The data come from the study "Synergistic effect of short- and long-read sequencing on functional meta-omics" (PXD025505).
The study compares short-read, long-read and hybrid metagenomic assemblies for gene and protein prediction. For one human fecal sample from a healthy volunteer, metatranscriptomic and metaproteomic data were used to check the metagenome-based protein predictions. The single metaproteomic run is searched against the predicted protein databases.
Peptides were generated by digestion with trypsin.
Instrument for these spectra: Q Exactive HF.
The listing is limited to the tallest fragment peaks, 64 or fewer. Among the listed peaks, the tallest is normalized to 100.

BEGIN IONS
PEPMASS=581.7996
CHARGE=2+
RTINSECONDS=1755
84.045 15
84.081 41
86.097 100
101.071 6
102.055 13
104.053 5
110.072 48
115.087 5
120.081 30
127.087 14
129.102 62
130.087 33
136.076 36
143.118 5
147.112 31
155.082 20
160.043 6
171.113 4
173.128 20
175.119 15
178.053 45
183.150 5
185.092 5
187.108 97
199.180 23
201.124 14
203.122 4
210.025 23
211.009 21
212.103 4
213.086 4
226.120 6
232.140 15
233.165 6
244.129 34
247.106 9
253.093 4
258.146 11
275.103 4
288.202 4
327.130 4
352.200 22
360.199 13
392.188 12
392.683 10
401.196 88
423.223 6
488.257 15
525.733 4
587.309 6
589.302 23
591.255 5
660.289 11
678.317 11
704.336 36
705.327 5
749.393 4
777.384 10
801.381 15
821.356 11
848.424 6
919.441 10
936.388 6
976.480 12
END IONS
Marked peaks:
187.108  y2
244.129  y3
352.200  b3
678.317  b6
777.384  b7
848.424  b8
976.480  b10
226.120  y3-H2O
749.393  a7
327.130  internal PDN
86.097  immonium L/I
110.072  immonium H
Proposed peptide: TLHPDNVAAGPA - 0.98
Molecular formula: C50H79N15O17
Explained intensity: 30%
Cleavages seen: 6 of 11
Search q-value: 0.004
Measured neutral mass: 1161.585 Da
Order taken from the database: T1-H3, P4-N6, P11-A12